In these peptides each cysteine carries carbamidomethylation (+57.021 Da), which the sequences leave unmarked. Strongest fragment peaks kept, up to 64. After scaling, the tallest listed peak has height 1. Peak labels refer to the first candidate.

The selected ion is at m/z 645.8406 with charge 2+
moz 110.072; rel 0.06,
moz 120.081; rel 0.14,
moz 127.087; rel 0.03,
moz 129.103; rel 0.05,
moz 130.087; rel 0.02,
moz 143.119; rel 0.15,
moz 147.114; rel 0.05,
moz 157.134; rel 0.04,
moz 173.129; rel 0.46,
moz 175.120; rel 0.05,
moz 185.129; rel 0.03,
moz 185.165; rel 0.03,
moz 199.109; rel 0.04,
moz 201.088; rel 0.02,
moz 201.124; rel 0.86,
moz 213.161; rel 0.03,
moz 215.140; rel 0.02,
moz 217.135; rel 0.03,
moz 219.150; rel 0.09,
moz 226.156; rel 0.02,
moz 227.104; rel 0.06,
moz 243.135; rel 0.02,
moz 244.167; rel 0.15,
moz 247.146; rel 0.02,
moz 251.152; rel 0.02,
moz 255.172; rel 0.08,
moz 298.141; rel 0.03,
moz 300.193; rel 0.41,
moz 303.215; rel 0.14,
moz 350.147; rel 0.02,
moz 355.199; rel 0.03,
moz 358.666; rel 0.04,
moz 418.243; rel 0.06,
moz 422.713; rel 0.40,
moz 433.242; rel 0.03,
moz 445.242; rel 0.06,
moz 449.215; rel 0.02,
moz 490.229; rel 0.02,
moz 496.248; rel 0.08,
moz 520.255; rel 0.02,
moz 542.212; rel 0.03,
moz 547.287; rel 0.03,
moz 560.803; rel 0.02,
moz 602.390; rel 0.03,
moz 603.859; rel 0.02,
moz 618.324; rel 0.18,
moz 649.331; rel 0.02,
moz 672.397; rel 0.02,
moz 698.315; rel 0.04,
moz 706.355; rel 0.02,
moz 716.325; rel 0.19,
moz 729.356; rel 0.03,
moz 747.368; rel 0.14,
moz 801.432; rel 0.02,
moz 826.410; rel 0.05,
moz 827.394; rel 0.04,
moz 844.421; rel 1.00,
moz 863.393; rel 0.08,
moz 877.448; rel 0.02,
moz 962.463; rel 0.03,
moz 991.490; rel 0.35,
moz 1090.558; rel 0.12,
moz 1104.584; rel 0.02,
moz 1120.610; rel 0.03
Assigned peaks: y7 844.421 | b2 201.124 | a2 173.129 | b3 300.193 | y7 2+ 422.713 | y8 991.490 | y5 618.324 | y6 747.368 | F immonium 120.081 | y2 303.215 | y9 1090.558 | internal VF-CO 219.150 | y8 2+ 496.248 | y3 418.243 | internal PE 227.104 | y1 147.114 | y1-H2O 129.103 | y7-H2O 826.410 | internal PE-CO 199.109 | internal PEAEN(+0.98)R 698.315 | y7-NH3 827.394 | y4 547.287 | internal LV 213.161 | internal PEAEN(+0.98) 542.212 | internal PEA 298.141 | y6-H2O 729.356 | internal LV-CO 185.165 | internal VF 247.146 | y1-NH3 130.087 | internal EA 201.088
Best candidate: SLVFPEAEN(+0.98)RK
Confidence: 99%
Matched intensity: 77%
Protein match: Ornithine transcarbamylase, mitochondrial (OTC, P00480)
Species: Homo sapiens
Stretches of unproven order: S1-L2

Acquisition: Sample organism: Homo sapiens. Sample details: clinical group: histologically normal; time: adult; material: liver; extract: basic reversed-phase peptide fractionation; method: basic reversed-phase fractionation, LTQ Orbitrap Velos; fraction: 03. Proteins were digested with trypsin. Note that fragmentation was by HCD.